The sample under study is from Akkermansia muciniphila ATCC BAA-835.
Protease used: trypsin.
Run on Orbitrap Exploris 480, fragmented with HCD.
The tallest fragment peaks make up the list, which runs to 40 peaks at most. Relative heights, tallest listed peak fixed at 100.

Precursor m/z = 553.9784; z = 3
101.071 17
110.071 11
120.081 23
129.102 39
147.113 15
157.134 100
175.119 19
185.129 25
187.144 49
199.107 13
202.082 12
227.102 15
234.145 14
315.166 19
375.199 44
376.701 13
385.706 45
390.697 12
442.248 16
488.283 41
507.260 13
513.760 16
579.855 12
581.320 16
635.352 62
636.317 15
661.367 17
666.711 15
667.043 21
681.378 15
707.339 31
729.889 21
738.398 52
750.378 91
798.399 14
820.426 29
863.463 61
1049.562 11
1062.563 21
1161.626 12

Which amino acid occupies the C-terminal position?
That is lysine (K).

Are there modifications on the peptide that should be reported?
No, nothing to report.

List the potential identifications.
AINSLVNKLAECGLSK - confident

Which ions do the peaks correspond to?
a2 = 157.134, y14²⁺ = 738.398, y1-H2O = 129.102, y7 = 707.339, y8 = 820.426, b2 = 185.129, y10 = 1062.563, y14-NH3²⁺ = 729.889, internal INS = 315.166, y11²⁺ = 581.320, y13²⁺ = 681.378, y1 = 147.113, y2 = 234.145, y5 = 507.260, y11 = 1161.626

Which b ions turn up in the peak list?
b2.

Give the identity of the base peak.
The ion a2 accounts for m/z 157.134: the first 2 residues (AI), charge 1+, minus CO.